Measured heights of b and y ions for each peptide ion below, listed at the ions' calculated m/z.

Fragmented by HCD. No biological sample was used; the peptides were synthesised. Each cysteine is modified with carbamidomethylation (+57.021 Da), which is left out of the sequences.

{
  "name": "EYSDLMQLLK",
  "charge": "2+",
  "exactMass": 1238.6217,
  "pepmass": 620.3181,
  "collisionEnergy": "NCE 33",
  "data": [[147.11, 5000, "y1"], [260.20, 3799, "y2"], [293.11, 1600, "b2"], [373.28, 3401, "y3"], [380.15, 100, "b3"], [495.17, 200, "b4"], [501.34, 4099, "y4"], [555.80, 100, "y9(2+)"], [632.38, 10000, "y5"], [745.46, 5498, "y6"], [860.49, 4199, "y7"], [947.52, 9502, "y8"], [1110.59, 300, "y9"]]
}

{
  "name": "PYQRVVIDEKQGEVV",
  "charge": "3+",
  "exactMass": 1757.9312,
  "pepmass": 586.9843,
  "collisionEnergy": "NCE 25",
  "data": [[118.09, 4495, "y1"], [217.15, 2698, "y2"], [261.12, 1349, "b2"], [273.15, 112, "b4(2+)"], [322.68, 1349, "b5(2+)"], [372.21, 5732, "b6(2+)"], [389.18, 225, "b3"], [428.76, 2247, "b7(2+)"], [486.27, 2585, "b8(2+)"], [508.77, 337, "y9(2+)"], [531.28, 112, "y5"], [545.28, 225, "b4"], [550.79, 899, "b9(2+)"], [614.84, 562, "b10(2+)"], [644.35, 787, "b5"], [659.37, 674, "y6"], [678.87, 562, "b11(2+)"], [685.89, 450, "y12(2+)"], [707.38, 450, "b12(2+)"], [743.42, 2247, "b6"], [749.91, 4158, "y13(2+)"], [771.90, 8315, "b13(2+)"], [788.41, 1124, "y7"], [821.43, 10000, "b14(2+)"], [831.45, 4607, "y14(2+)"], [856.50, 1573, "b7"], [903.44, 2585, "y8"], [971.53, 899, "b8"], [1016.53, 1686, "y9"], [1100.57, 674, "b9"]]
}

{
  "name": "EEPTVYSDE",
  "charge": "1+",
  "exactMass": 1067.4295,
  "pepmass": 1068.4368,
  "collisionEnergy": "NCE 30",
  "data": [[259.09, 4880, "b2"], [263.09, 3809, "y2"], [350.12, 3096, "y3"], [356.15, 1071, "b3"], [457.19, 1666, "b4"], [513.18, 3215, "y4"], [556.26, 4167, "b5"], [612.25, 1428, "y5"], [719.32, 2142, "b6"], [810.35, 10000, "y7"]]
}

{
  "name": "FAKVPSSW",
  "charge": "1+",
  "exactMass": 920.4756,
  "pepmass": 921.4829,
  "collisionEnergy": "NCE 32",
  "data": [[205.10, 700, "y1"], [219.11, 300, "b2"], [292.13, 2000, "y2"], [347.21, 2900, "b3"], [379.16, 600, "y3"], [446.28, 10000, "b4"], [476.21, 6499, "y4"], [543.33, 300, "b5"], [575.28, 900, "y5"], [703.38, 500, "y6"]]
}

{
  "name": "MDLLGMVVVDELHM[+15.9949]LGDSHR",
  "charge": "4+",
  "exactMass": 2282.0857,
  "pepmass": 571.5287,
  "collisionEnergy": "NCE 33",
  "data": [[175.12, 2100, "y1"], [247.07, 3501, "b2"], [286.13, 200, "y5(2+)"], [312.18, 500, "y2"], [360.16, 3000, "b3"], [399.21, 5298, "y3"], [473.24, 400, "b4"], [475.56, 300, "y12(3+)"], [484.72, 2800, "y8(2+)"], [514.24, 800, "y4"], [530.26, 2700, "b5"], [541.26, 1700, "y9(2+)"], [571.26, 4900, "y5"], [605.79, 2200, "y10(2+)"], [661.30, 3101, "b6"], [663.30, 8101, "y11(2+)"], [684.34, 4399, "y6"], [712.83, 10000, "y12(2+)"], [760.37, 1899, "b7"], [762.37, 6001, "y13(2+)"], [811.90, 1899, "y14(2+)"], [831.38, 2000, "y7"], [859.44, 300, "b8"], [905.93, 1300, "y16(2+)"], [962.47, 300, "y17(2+)"], [968.44, 1899, "y8"], [1081.52, 300, "y9"], [1325.59, 200, "y11"]]
}

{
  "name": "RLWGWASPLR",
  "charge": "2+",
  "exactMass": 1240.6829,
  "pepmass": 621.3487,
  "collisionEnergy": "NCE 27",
  "data": [[175.12, 10000, "y1"], [270.19, 625, "b2"], [385.26, 625, "y3"], [456.27, 1250, "b3"], [699.37, 1042, "b5"], [770.41, 1250, "b6"], [786.43, 1459, "y7"], [857.44, 4583, "b7"], [972.51, 1875, "y8"], [1067.58, 5210, "b9"], [1085.59, 3542, "y9"]]
}

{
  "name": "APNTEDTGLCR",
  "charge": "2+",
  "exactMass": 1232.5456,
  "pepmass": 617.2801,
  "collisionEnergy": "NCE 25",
  "data": [[169.10, 952, "b2"], [384.19, 952, "b4"], [505.26, 952, "y4"], [513.23, 952, "b5"], [533.24, 476, "y9(2+)"], [581.76, 10000, "y10(2+)"], [606.30, 1904, "y5"], [628.26, 952, "b6"], [721.33, 2380, "y6"], [850.37, 1904, "y7"], [951.42, 1904, "y8"], [1065.46, 2380, "y9"]]
}

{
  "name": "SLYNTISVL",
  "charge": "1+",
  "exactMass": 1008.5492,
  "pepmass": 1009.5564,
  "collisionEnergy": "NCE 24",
  "data": [[364.19, 385, "b3"], [478.23, 1538, "b4"], [579.28, 8076, "b5"], [692.36, 10000, "b6"], [779.39, 4424, "b7"], [809.44, 1154, "y7"], [878.46, 5576, "b8"]]
}

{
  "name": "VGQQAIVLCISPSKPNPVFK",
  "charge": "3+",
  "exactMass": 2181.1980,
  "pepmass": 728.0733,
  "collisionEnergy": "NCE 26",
  "data": [[147.11, 400, "y1"], [157.10, 1000, "b2"], [285.16, 3000, "b3"], [294.18, 1200, "y2"], [413.21, 1600, "b4"], [484.25, 2400, "b5"], [490.30, 500, "y4"], [507.29, 600, "y9(2+)"], [550.81, 1000, "y10(2+)"], [597.34, 1400, "b6"], [607.35, 300, "y11(2+)"], [687.37, 2300, "y12(2+)"], [696.40, 600, "b7"], [701.40, 1200, "y6"], [743.91, 4500, "y13(2+)"], [793.44, 7900, "y14(2+)"], [809.49, 200, "b8"], [829.49, 100, "y7"], [849.98, 8501, "y15(2+)"], [885.50, 10000, "y16(2+)"], [916.53, 200, "y8"], [949.53, 7300, "y17(2+)"], [969.52, 300, "b9"], [1013.58, 3301, "y9"], [1042.07, 2900, "y19(2+)"], [1082.60, 200, "b10"], [1100.61, 2300, "y10"], [1213.69, 600, "y11"], [1373.72, 600, "y12"], [1486.81, 400, "y13"], [1585.88, 200, "y14"]]
}

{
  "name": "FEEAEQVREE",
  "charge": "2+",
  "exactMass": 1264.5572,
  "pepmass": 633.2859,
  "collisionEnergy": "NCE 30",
  "data": [[148.06, 417, "y1"], [277.12, 8853, "b2"], [330.67, 104, "y5(2+)"], [406.16, 2708, "b3"], [433.20, 3958, "y3"], [477.20, 833, "b4"], [495.24, 208, "b8(2+)"], [532.27, 2917, "y4"], [559.76, 208, "b9(2+)"], [606.24, 417, "b5"], [660.33, 3542, "y5"], [734.30, 312, "b6"], [789.37, 4583, "y6"], [833.37, 208, "b7"], [860.41, 6353, "y7"], [989.47, 10000, "b8"], [1118.51, 1875, "b9"]]
}

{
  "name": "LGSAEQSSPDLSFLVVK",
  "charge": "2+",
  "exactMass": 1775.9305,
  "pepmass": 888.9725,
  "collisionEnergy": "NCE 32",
  "data": [[147.11, 2500, "y1"], [171.11, 2000, "b2"], [246.18, 4199, "y2"], [258.14, 3701, "b3"], [329.18, 1500, "b4"], [345.25, 3000, "y3"], [458.22, 2000, "b5"], [458.33, 3000, "y4"], [509.30, 800, "y9(2+)"], [552.82, 100, "y10(2+)"], [586.28, 1400, "b6"], [605.40, 2100, "y5"], [692.43, 2700, "y6"], [805.52, 2300, "y7"], [920.55, 700, "y8"], [972.43, 300, "b10"], [1017.60, 10000, "y9"], [1085.51, 200, "b11"], [1104.63, 5000, "y10"], [1172.54, 300, "b12"], [1191.66, 7300, "y11"], [1319.72, 2400, "y12"], [1432.70, 200, "b14"], [1448.76, 1600, "y13"], [1519.80, 200, "y14"]]
}